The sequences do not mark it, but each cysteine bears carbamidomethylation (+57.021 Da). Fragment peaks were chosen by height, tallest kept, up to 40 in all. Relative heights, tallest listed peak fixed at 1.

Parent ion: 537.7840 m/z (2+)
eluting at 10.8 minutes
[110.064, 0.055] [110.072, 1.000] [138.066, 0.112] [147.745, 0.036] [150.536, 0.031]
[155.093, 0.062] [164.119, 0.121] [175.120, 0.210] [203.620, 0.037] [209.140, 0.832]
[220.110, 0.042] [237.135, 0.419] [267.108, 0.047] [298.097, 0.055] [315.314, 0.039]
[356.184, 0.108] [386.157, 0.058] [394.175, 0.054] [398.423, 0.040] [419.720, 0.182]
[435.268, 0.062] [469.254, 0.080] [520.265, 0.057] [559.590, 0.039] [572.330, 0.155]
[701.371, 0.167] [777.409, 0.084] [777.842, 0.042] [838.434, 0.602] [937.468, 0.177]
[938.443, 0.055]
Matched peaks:
immonium H: 110.072
a2: 209.140
y6: 838.434
b2: 237.135
y1: 175.120
y6²⁺: 419.720
y5: 701.371
y4: 572.330
b3-H2O: 356.184
y7²⁺: 469.254
y3: 435.268
HE internal: 267.108
Interpretation: HVHEHLFR [secure, 99%]
Modifications: none
Chemical formula: C49H71N17O11
Calculated monoisotopic mass: 1073.5519 Da
Bond coverage: 6 of 7

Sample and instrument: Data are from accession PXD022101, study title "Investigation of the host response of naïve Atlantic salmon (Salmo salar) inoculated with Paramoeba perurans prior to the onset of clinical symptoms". The biological source of the sample is Salmo salar. Experimental condition: material: blood serum. The protease used was trypsin. Note that the data were acquired on Q Exactive with HCD fragmentation.